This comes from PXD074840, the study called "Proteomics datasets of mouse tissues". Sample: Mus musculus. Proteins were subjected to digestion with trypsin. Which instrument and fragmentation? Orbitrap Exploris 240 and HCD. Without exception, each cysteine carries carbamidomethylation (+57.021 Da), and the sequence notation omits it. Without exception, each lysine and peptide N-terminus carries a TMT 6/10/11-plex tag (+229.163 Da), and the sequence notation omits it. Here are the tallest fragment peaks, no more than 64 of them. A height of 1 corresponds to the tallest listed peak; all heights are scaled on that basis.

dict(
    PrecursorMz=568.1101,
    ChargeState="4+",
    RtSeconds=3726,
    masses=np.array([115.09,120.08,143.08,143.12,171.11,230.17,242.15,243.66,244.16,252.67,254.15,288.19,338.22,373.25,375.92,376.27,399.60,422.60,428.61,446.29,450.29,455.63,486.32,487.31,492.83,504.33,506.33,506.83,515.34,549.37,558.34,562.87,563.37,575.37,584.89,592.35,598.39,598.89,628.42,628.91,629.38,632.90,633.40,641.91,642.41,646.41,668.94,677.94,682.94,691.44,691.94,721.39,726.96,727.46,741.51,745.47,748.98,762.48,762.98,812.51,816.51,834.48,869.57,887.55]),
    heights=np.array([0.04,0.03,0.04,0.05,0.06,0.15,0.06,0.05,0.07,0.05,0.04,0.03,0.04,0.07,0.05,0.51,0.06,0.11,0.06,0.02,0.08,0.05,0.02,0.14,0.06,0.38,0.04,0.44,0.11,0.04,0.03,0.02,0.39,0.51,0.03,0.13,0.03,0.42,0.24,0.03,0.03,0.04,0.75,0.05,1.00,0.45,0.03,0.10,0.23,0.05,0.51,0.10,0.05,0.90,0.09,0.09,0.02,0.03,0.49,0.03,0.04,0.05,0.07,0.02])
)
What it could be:
1. ASKPGLLASVAAVAAQK | confident, 99%
PTMs: only the fixed ones; Elemental formula: C94[13C]12H184N23[15N]3O27; Calculated mass: 2268.4138 Da; Intensity explained: 80%; Bond coverage: 13 of 16; Source protein: Aldehyde oxidase 3 (Aox3, G3X982); Organism: Mus musculus; Precursor neutral mass: 2268.411 Da; Order not shown by the fragments: A1-K3, P4-G5
Ions assigned: 376.27 -> y1+, 504.33 -> y2+, 252.67 -> y2++, 575.37 -> y3+, 288.19 -> y3++, 646.41 -> y4+, 745.47 -> y5+, 816.51 -> y6+, 887.55 -> y7+, 373.25 -> b3++, 450.29 -> b5++, 506.83 -> b6++, 563.37 -> b7++, 598.89 -> b8++, 642.41 -> b9++, 691.94 -> b10++, 727.46 -> b11++, 762.98 -> b12++, 812.51 -> b13++, 486.32 -> y2-H2O+, 487.31 -> y2-NH3+, 244.16 -> y2-NH3++, 558.34 -> y3-NH3+, 633.40 -> b9-H2O++, 682.94 -> b10-H2O++, 115.09 -> internal AA-CO, 143.08 -> internal AA, 143.12 -> internal GL-CO, 171.11 -> internal GL, 242.15 -> internal VAA, 230.17 -> tag ion